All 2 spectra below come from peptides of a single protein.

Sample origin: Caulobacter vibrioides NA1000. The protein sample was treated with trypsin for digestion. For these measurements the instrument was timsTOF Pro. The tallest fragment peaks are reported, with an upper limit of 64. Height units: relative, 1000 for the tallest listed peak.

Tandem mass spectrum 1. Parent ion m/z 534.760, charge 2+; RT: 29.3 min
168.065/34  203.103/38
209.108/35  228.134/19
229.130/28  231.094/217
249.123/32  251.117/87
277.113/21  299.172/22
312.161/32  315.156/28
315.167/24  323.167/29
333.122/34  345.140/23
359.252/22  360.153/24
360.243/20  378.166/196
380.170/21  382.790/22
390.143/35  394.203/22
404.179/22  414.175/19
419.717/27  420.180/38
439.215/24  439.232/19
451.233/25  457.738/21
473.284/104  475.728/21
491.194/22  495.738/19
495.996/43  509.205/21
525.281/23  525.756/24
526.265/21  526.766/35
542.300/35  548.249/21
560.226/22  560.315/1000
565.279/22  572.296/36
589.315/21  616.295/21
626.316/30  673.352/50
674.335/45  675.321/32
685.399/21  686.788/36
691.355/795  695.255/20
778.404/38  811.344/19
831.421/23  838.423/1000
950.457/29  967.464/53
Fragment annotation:
m/z 473.284: y4
m/z 560.315: y5 +S
m/z 691.355: y6 +M
m/z 838.423: y7 +F
m/z 419.717: y7^2
m/z 967.464: y8 +E
m/z 231.094: b2 +TE
m/z 378.166: b3 +F
m/z 509.205: b4 +M
m/z 229.130: y2-NH3
m/z 542.300: y5-H2O
m/z 674.335: y6-NH3
m/z 475.728: y8-NH3^2
m/z 360.153: b3-H2O
m/z 491.194: b4-H2O
m/z 203.103: a2
m/z 525.756: p-H2O^2
m/z 228.134: internal NL
m/z 299.172: internal NLA
m/z 315.167: internal SNL
m/z 333.122: internal MSN
Best hit: TEFMSNLAR
Confidence: 0.99

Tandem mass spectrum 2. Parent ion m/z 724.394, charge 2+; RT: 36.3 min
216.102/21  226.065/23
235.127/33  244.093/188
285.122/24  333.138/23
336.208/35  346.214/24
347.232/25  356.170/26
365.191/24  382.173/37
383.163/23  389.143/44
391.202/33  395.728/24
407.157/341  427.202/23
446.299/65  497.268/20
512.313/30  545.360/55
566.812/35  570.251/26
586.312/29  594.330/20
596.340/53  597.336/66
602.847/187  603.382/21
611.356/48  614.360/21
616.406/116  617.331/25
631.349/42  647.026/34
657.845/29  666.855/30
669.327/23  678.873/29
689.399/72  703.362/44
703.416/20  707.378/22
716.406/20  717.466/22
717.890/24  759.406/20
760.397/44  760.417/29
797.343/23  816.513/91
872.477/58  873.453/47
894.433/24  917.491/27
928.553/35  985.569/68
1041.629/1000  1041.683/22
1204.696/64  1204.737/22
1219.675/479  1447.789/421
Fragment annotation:
m/z 347.232: y3 +LSK
m/z 446.299: y4 +V
m/z 545.360: y5 +V
m/z 616.406: y6 +A
m/z 816.513: y8 +TV
m/z 1041.629: y10 +PQ
m/z 1204.696: y11 +Y
m/z 602.847: y11^2
m/z 244.093: b2 +NE
m/z 407.157: b3 +Y
m/z 512.313: y10-H2O^2
m/z 594.330: y11-NH3^2
m/z 389.143: b3-H2O
m/z 216.102: a2
m/z 1447.789: p
m/z 596.340: internal PQTVAV
Best hit: NEYPQTVAVVLSK
Confidence: 0.99

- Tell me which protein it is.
  Flagellar motor switch protein FliG (fliG, Q04955).

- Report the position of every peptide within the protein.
  NEYPQTVAVVLSK (130-142), TEFMSNLAR (187-195).

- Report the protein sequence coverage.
  Covered: 22 of 340 residues = 6%.